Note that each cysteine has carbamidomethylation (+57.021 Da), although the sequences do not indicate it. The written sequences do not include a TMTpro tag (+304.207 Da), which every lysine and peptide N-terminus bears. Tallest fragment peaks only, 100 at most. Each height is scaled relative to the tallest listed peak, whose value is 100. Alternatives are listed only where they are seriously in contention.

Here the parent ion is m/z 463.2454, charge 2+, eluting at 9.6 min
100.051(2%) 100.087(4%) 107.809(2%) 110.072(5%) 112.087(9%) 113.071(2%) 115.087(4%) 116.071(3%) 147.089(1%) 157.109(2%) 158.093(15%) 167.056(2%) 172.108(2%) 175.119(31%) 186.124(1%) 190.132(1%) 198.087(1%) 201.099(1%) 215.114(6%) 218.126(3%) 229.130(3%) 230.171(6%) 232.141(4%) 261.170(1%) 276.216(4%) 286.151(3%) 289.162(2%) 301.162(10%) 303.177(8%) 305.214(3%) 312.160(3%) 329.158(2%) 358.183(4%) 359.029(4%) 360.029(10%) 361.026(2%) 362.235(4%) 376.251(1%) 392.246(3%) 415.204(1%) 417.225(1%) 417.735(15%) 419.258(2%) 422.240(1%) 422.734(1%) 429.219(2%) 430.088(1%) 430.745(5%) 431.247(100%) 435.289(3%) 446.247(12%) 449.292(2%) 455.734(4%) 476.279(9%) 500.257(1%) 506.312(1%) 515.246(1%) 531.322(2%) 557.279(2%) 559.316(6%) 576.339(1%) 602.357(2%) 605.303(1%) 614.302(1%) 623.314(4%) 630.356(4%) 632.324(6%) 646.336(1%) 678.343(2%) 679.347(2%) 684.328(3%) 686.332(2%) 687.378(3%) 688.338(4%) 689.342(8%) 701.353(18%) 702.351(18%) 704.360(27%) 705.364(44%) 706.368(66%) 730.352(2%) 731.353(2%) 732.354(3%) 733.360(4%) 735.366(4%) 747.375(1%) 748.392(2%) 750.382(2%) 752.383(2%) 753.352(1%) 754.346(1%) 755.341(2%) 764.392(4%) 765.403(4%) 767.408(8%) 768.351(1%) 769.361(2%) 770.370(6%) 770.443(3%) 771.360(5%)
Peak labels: 175.119 -> y1 +R | 232.141 -> y2 +G | 303.177 -> y3 +A | 362.235 -> b1 +G | 419.258 -> b2 +G | 476.279 -> b3 +G | 623.314 -> b4 +M[Oxidation] | 157.109 -> y1-18 | 158.093 -> y1-17 | 215.114 -> y2-17 | 286.151 -> y3-17 | 500.257 -> y6-64 | 559.316 -> b4-64 | 605.303 -> b4-18 | 630.356 -> b5-64 | 687.378 -> b6-64 | 733.360 -> b6-18 | 431.247 -> parent-64^2+ | 112.087 -> imm(R-17) | 305.214 -> cleaved tag
Leading candidate: GGGM[Oxidation]AGR
Reliability: good
Other candidates: none
Precursor error: -1.0 ppm; Intensity explained: 35%; Backbone bonds with an ion: 6 of 6; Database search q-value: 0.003; Observed mass: 924.476 Da; Order not shown by the fragments: none

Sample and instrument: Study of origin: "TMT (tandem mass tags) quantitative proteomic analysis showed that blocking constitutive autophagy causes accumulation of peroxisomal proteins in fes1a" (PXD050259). Species sampled: Arabidopsis thaliana. Sample conditions: material: seedlings; medium: MS solid medium. Proteolysis: trypsin. The peptide ions were fragmented by HCD; the mass spectrometer was Q Exactive HF.